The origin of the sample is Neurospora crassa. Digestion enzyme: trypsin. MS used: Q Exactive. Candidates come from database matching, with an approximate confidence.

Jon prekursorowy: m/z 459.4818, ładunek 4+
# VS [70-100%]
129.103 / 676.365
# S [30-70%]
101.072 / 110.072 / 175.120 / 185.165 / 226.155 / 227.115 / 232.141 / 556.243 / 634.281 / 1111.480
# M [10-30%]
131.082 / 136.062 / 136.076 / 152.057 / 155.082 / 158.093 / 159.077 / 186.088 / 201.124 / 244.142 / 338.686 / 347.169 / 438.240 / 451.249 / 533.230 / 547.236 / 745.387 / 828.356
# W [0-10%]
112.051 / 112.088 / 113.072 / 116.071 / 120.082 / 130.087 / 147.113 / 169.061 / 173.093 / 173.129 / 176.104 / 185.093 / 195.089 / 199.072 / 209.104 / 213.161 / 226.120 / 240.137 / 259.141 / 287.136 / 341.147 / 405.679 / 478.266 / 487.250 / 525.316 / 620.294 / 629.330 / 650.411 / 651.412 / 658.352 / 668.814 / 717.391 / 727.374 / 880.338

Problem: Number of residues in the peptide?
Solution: It contains 18 residues.

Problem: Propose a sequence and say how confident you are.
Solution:
* IVTGQPKPGEGHTADDGR - 99%

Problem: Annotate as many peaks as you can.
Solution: imm Q = 101.072, imm H = 110.072, imm R-NH3 = 112.088, int(TG-CO) = 131.082, int(PG) = 155.082, y1-NH3 = 158.093, int(TG) = 159.077, int(TA) = 173.093, int(VT-CO) = 173.129, y1 = 175.120, a2 = 185.165, int(GQ) = 186.088, int(GH) = 195.089, int(VT) = 201.124, b2 = 213.161, int(QP) = 226.120, int(PK) = 226.155, y2 = 232.141, int(TGQ) = 287.136, int(PGEG) = 341.147, y3 = 347.169, y8-H2O(2+) = 405.679, y5 = 533.230, y11-H2O(2+) = 547.236, y11(2+) = 556.243, y12(2+) = 620.294, y6 = 634.281, y13(2+) = 668.814, y8 = 828.356, y11 = 1111.480

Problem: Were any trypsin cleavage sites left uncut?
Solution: Zero missed sites.